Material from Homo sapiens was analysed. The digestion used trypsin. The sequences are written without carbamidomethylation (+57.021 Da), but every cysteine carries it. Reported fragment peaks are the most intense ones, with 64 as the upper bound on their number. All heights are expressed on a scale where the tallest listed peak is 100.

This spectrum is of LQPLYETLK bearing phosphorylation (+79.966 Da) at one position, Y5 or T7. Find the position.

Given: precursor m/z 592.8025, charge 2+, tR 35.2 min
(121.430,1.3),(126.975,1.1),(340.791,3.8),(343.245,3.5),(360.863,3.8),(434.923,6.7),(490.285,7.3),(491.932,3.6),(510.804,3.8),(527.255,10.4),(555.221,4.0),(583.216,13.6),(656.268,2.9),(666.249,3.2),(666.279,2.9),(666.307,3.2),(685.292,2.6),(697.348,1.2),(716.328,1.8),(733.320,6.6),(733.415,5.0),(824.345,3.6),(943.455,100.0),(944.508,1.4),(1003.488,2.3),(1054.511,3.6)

The peptide is LQPLY(ph)ETLK, with the modification on Y5. Fits Y5, not T7: y(4) at 490.285 and b(6) at 824.345.

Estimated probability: 95%
Peak assignments:
490.285: y(4)
733.320: y(5)
943.455: y(7)
824.345: b(6)
527.255: y(8)-H2O^2
583.216: internal PLY(ph)E